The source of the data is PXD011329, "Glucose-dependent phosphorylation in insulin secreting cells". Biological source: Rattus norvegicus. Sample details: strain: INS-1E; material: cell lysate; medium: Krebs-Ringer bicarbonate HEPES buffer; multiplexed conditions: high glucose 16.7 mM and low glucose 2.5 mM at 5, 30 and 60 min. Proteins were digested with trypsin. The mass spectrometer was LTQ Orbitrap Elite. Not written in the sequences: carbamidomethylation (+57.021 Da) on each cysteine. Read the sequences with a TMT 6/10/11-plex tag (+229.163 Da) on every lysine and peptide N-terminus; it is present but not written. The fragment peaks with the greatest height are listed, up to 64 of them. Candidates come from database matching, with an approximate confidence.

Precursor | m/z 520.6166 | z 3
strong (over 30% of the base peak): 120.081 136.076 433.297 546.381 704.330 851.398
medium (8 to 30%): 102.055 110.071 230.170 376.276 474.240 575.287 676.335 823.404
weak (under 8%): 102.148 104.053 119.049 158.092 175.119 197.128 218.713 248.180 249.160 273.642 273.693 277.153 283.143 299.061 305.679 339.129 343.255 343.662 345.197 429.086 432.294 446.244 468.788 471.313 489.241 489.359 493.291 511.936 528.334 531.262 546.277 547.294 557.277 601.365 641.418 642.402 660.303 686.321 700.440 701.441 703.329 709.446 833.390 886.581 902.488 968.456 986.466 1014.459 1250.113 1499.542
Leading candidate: DETEFYLGK - very strong
Modifications: only the fixed ones
Calculated mass: 1558.8285 Da
Error: -0.3 ppm
Bond coverage: 8 of 8
Precursor neutral mass: 1558.828 Da
Residues the ladder does not order: none
Identified fragments: 102.055 immonium E, 120.081 immonium F, 136.076 immonium Y, 230.170 intact tag, 249.160 internal YL-CO, 273.693 y3 2+, 277.153 internal YL, 345.197 b1, 376.276 y1, 433.297 y2, 446.244 a2, 474.240 b2, 546.381 y3, 547.294 a3, 557.277 b3-H2O, 575.287 b3, 676.335 a4, 686.321 b4-H2O, 704.330 b4, 709.446 y4, 823.404 a5, 833.390 b5-H2O, 851.398 b5, 986.466 a6, 1014.459 b6